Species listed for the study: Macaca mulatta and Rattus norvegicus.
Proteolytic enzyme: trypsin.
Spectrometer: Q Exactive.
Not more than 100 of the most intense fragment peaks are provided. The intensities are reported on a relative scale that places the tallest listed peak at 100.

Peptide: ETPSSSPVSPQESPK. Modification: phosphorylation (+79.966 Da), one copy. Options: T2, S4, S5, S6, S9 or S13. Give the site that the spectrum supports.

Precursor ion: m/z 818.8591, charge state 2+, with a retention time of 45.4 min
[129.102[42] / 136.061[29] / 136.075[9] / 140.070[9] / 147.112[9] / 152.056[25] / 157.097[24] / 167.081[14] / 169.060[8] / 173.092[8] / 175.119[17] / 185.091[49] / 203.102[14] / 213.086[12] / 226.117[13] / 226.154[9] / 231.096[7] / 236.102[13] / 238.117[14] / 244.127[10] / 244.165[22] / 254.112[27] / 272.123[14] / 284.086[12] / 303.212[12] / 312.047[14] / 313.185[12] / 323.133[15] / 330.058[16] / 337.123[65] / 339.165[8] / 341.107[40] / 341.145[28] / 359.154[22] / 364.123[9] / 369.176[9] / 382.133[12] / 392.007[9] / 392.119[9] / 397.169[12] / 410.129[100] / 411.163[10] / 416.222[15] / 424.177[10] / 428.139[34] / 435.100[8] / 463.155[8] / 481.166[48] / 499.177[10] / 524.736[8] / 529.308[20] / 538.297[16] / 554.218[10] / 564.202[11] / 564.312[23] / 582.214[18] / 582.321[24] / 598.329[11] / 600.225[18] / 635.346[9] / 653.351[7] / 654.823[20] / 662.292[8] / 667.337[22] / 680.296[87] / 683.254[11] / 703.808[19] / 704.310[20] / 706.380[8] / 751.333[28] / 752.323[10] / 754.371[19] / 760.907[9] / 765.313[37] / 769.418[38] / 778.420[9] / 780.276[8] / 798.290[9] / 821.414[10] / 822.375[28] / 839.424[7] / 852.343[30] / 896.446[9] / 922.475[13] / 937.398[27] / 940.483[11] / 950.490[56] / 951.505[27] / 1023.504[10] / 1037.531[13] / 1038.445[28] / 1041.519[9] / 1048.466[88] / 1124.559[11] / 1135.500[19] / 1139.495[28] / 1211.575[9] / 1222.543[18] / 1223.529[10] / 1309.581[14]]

With the modification at S13, the peptide reads ETPSSSPVSPQES(ph)PK. Ion evidence (y3 at 411.163 and y6 at 765.313) fits S13, not S9. The evidence from y6 at 765.313, y7 at 852.343 and y9 at 1048.466 fits S13 and not S6. Compatible with y6 at 765.313, y7 at 852.343 and y9 at 1048.466: S13. Not compatible: S5.

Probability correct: 99%
Identified fragments: 129.102 [y1-H2O], 147.112 [y1], 203.102 [a2], 213.086 [b2-H2O], 226.154 [y2-H2O], 231.096 [b2], 244.165 [y2], 254.112 [internal PSS-H2O], 272.123 [internal PSS], 313.185 [y3-H3PO4], 359.154 [internal PSSS], 397.169 [b4-H2O], 411.163 [y3], 524.736 [y9^2], 654.823 [y13-H3PO4^2], 667.337 [y6-H3PO4], 703.808 [y13^2], 704.310 [y13^2 M+1], 754.371 [y7-H3PO4], 765.313 [y6], 852.343 [y7], 950.490 [y9-H3PO4], 1037.531 [y10-H3PO4], 1048.466 [y9], 1124.559 [y11-H3PO4], 1135.500 [y10], 1211.575 [y12-H3PO4]